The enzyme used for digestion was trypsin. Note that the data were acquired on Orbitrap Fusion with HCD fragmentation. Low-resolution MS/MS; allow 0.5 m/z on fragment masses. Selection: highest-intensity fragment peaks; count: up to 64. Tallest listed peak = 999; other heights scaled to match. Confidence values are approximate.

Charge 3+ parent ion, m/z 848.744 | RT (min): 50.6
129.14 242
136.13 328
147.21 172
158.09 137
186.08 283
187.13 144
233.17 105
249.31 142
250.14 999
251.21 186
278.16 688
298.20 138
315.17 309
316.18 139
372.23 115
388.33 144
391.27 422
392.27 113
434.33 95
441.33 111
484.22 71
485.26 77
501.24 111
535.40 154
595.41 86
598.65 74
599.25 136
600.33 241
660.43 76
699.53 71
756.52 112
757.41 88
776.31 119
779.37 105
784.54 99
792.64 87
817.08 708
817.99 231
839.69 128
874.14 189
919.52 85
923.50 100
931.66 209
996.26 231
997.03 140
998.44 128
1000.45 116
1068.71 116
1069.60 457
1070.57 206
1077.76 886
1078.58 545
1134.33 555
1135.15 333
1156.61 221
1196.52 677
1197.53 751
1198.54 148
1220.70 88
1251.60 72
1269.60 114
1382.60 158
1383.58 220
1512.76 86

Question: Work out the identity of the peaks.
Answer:
  147.21 y1 +K
  388.33 y3 +LK
  600.33 y5 +PD
  1069.60 y9
  535.40 y9++
  1156.61 y10 +S
  1269.60 y11 +L
  699.53 y12++ +K
  1512.76 y13 +D
  874.14 y15++ +AY
  931.66 y16++ +D
  996.26 y17++ +E
  1077.76 y18++ +Y
  1134.33 y19++ +I
  278.16 b2 +NY
  391.27 b3 +I
  129.14 y1-H2O
  485.26 y4-H2O
  1251.60 y11-H2O
  1068.71 y18-H2O++
  250.14 a2
  136.13 immonium Y
  392.27 b3 13C
  1070.57 y9 13C

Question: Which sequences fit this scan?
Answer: NYIYEDAYDKLSPENEPDLKK
Conf.: 99%
Could also be: none found

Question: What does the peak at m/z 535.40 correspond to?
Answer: m/z 535.40 is y9++: the last 9 residues (PENEPDLKK), charge 2+.

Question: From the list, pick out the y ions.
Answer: y1, y3, y5, y9, y10, y11, y12, y13, y15, y16, y17, y18 and y19.

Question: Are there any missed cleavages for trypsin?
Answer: 2 left uncut: after K10 and K20.